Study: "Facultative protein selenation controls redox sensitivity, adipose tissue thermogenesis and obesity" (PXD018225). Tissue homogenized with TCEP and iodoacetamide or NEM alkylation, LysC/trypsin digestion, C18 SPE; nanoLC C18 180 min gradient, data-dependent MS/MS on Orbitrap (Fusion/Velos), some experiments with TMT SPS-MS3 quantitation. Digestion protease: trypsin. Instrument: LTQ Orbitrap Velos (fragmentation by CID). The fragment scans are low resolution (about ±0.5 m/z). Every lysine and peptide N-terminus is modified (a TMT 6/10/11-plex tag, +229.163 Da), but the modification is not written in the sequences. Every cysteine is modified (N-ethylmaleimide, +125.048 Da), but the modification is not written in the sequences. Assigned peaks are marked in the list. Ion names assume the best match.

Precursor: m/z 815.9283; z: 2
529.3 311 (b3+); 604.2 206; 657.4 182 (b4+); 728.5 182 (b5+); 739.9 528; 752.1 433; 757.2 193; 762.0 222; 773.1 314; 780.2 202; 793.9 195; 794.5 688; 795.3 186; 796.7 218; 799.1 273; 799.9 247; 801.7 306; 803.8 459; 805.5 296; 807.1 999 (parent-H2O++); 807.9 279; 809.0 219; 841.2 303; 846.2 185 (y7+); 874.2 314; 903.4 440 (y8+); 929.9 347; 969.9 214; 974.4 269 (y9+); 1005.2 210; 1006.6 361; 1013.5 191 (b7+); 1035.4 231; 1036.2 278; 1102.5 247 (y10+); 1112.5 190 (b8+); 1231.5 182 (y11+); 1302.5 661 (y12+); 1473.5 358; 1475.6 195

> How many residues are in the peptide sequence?
It contains 13 residues.

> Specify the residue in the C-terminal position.
Arginine, symbol R.

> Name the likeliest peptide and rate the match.
VAEQAGCVVSASR
Estimated confidence: 99%